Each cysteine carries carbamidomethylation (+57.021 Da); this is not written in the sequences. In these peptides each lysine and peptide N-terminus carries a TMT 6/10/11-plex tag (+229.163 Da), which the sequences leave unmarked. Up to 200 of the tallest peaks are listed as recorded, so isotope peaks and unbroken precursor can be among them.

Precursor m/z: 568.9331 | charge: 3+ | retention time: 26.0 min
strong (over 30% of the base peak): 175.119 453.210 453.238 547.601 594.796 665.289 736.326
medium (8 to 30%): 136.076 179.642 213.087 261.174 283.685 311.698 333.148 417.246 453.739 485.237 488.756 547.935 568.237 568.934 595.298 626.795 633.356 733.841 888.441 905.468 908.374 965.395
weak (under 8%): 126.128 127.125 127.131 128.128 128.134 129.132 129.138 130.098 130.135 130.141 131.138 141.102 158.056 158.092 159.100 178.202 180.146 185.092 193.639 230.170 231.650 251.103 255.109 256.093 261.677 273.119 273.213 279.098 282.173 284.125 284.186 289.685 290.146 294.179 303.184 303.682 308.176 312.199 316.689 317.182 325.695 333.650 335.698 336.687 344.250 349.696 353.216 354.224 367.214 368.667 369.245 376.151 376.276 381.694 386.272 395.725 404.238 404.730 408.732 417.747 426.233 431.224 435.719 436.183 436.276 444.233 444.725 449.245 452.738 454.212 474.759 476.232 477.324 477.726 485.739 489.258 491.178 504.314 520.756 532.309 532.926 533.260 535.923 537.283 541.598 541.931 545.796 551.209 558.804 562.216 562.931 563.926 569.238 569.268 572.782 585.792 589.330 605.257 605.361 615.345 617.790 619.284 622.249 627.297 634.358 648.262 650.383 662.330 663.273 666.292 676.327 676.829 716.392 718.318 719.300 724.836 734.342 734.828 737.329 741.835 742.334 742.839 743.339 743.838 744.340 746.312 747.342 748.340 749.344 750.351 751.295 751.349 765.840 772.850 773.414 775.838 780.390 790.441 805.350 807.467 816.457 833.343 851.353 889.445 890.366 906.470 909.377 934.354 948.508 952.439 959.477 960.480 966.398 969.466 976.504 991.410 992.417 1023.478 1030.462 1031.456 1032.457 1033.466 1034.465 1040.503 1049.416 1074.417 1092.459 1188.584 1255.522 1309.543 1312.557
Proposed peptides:
- RYTM(ox)GDAPDYDR (99%)
Mods: oxidation on M4 | Molecular formula: C69[13C]4H110N19[15N]O25S | Matched intensity: 52% | Bonds covered: 9 of 11 | From protein: Glutathione S-transferase Mu 4 (Gstm4, Q8R5I6) | Residues: 32-43 | Species: Mus musculus | Residues whose order the peaks leave open: Y2-T3, P8-D9
Assigned peaks: reporter at 126.128, reporter at 127.125, reporter at 127.131, reporter at 128.128, reporter at 128.134, reporter at 129.132, reporter at 129.138, reporter at 130.135, reporter at 130.141, reporter at 131.138, Y immonium at 136.076, y1-NH3 at 158.092, y1 at 175.119, b1²⁺ at 193.639, tag ion at 230.170, y2-NH3 at 273.119, internal-DAP at 284.125, y2 at 290.146, b3-H2O²⁺ at 316.689, b3-NH3²⁺ at 317.182, b3²⁺ at 325.695, y5²⁺ at 333.148, y5²⁺ isotope at 333.650, y6²⁺ at 368.667, internal-PDY at 376.151, b1 at 386.272, y3-NH3 at 436.183, y3 at 453.210, y3 isotope at 454.212, b6-H2O²⁺ at 476.232, b6²⁺ at 485.237, b6²⁺ isotope at 485.739, internal-PDYD at 491.178, b7²⁺ at 520.756, b2-NH3 at 532.309, p-CH4SO³⁺ at 547.601, p-CH4SO³⁺ isotope at 547.935, y4-NH3 at 551.209, p-H2O³⁺ at 562.931, p³⁺ at 568.934, p³⁺ isotope at 569.268, b9-H2O²⁺ at 617.790, b9²⁺ at 626.795, b9²⁺ isotope at 627.297, b3-NH3 at 633.356, b3-NH3 isotope at 634.358, y5-NH3 at 648.262, b3 at 650.383, y5 at 665.289, y5 isotope at 666.292, y6-H2O at 718.318, y6-NH3 at 719.300, y6 at 736.326, y6 isotope at 737.329, b11²⁺ at 765.840, b4-NH3 at 780.390, b5-CH4SO at 790.441, y7-H2O at 833.343, y7 at 851.353, y8-H2O at 890.366, b6-CH4SO at 905.468, b6-CH4SO isotope at 906.470, y8 at 908.374, y8 isotope at 909.377, b6-NH3 at 952.439, b6 at 969.466, b7-CH4SO at 976.504, y9-CH4SO at 991.410, y9-CH4SO isotope at 992.417, b7-NH3 at 1023.478, b7 at 1040.503, y10-CH4SO at 1092.459, b9-CH4SO at 1188.584, y11-CH4SO at 1255.522

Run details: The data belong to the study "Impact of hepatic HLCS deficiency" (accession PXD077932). Species: Mus musculus. Sample conditions: run type: fraction series; material: liver; genotype: Hlcs floxed; time: 24 h fasted; tmt mix: eGFP-injected control and iCre-injected Hlcs liver knockout; fraction: 4. Proteolysis was carried out with trypsin. Measured on Orbitrap Fusion Lumos (HCD).